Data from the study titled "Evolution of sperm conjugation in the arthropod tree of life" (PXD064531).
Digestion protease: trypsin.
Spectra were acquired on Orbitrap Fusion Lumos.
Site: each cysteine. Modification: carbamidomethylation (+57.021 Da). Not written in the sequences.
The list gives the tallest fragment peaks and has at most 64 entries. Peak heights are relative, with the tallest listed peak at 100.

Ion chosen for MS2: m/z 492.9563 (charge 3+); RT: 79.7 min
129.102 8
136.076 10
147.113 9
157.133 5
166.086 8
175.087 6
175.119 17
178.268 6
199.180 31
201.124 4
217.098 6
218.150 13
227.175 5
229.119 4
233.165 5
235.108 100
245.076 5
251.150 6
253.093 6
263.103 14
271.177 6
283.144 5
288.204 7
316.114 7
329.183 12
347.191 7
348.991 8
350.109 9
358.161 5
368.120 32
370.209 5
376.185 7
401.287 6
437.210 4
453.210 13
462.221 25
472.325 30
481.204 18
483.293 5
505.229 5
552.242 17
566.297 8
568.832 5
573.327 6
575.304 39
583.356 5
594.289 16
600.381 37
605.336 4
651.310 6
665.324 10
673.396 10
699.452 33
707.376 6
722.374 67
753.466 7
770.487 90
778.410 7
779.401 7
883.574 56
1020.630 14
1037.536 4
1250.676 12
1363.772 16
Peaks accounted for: 175.119 y1 | 288.204 y2 | 401.287 y3 | 472.325 y4 | 600.381 y5 | 699.452 y6 | 770.487 y7 | 883.574 y8 | 1020.630 y9 | 1250.676 y11 | 1363.772 y12 | 227.175 b2 | 594.289 b5 | 707.376 b6 | 778.410 b7 | 271.177 y2-NH3 | 583.356 y5-NH3 | 753.466 y7-NH3 | 199.180 a2 | 566.297 a5 | 201.124 int. ID-CO | 229.119 int. ID | 251.150 int. HL | 253.093 int. DH | 368.120 int. DDH | 370.209 int. AVQA | 481.204 int. IDDH
Candidate: IIDDHLAVQAIIR (prob. 99%)
Modified residues: none; Error: +0.7 ppm; Matched intensity: 50%; Backbone bonds with an ion: 11 of 12; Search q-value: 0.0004; Neutral mass: 1475.847 Da